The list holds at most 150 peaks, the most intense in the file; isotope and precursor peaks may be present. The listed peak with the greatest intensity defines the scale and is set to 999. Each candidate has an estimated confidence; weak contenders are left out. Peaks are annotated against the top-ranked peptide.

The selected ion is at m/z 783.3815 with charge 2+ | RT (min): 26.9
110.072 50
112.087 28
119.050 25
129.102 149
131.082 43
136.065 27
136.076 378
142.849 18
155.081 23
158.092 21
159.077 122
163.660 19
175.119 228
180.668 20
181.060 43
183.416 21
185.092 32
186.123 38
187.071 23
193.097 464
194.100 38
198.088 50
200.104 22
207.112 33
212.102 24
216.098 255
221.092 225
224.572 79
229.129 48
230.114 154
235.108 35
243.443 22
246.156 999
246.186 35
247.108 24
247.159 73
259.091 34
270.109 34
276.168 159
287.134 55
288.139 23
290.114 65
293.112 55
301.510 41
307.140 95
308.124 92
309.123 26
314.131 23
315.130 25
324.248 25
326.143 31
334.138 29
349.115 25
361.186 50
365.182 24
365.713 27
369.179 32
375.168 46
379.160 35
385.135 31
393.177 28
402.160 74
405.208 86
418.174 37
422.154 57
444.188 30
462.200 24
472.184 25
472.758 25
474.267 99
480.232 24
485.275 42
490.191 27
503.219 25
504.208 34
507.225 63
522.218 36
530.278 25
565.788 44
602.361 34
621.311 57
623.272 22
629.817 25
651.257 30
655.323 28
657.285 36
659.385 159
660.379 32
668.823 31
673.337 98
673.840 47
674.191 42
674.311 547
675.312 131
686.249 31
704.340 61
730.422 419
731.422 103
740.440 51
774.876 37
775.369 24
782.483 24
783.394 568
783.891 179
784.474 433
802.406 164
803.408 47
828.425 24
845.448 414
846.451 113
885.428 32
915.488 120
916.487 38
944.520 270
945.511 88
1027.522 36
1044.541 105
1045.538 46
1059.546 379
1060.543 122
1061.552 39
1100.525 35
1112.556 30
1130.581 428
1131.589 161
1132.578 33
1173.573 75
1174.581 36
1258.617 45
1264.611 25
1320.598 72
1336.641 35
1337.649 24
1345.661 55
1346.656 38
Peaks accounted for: 112.087 -> imm R-NH3, 131.082 -> a2, 136.076 -> imm Y, 158.092 -> y1-NH3, 159.077 -> b2, 175.119 -> y1, 212.102 -> b3-H2O, 230.114 -> b3, 270.109 -> internal PGD, 276.168 -> y2, 365.182 -> a4, 375.168 -> b4-H2O, 393.177 -> b4, 405.208 -> y3, 422.154 -> internal YEE, 504.208 -> b5-H2O, 522.218 -> b5, 623.272 -> a6, 651.257 -> b6, 657.285 -> y6-NH3, 668.823 -> y11(2+), 674.311 -> y6, 675.312 -> y6 13C, 704.340 -> y12(2+), 802.406 -> y7, 803.408 -> y7 13C, 915.488 -> y8, 916.487 -> y8 13C, 1027.522 -> y9-NH3, 1044.541 -> y9, 1045.538 -> y9 13C, 1173.573 -> y10, 1174.581 -> y10 13C, 1336.641 -> y11, 1337.649 -> y11 13C
Likeliest peptide: SAAYEELKPGDETR
Match probability: 99%
Calculated monoisotopic mass: 1564.7369 Da; Precursor mass error: +7.4 ppm; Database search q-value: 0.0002; Protein match: Site-2 protease family protein (OGH68_26915, A0ABY6ICJ6); Residues: 102-115; Protein's organism: Streptomyces peucetius

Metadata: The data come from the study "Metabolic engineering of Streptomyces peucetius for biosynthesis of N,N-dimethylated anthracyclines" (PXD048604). The analysed material came from Streptomyces peucetius subsp. caesius. The peptides result from digestion with trypsin. Spectra were acquired by HCD fragmentation; the instrument was Q Exactive HF.